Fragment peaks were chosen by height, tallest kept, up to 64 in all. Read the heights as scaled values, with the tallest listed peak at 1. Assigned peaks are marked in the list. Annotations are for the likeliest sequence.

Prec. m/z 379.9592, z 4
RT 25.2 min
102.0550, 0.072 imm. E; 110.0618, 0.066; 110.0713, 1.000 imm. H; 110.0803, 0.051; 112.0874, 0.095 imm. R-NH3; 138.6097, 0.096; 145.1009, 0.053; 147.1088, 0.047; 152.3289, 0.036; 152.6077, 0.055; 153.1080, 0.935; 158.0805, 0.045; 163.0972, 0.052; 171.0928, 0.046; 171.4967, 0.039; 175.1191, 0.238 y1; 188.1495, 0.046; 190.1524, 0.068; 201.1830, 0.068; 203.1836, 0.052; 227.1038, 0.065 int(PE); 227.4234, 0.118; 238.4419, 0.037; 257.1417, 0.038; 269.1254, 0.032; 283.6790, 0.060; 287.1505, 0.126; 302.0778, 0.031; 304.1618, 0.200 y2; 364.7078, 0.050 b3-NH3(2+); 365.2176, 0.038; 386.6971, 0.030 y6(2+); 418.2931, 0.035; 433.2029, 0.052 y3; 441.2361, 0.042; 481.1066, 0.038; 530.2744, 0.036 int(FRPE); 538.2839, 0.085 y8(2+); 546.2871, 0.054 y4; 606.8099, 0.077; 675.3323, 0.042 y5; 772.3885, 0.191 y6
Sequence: [+304.2054]-HFRPELEER, almost certain, 99%
Elemental formula: C60[13C]7H105N20[15N]O19; Theoretical neutral mass: 1515.8101 Da; Bonds covered: 7 of 8; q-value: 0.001; Protein: NADH dehydrogenase [ubiquinone] flavoprotein 1, mitochondrial (NDUFV1, A0A8C2RPN0); Location: 478-486; Residues the ladder does not order: F2-R3

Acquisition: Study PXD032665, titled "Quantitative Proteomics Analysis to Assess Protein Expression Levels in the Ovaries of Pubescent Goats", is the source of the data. Sample: Capra hircus. Recorded for this sample: strain: Anhui white goat; material: ovary; itraq mix: prepubertal and pubertal ovaries. Cleaved with trypsin. Source instrument: Q Exactive HF.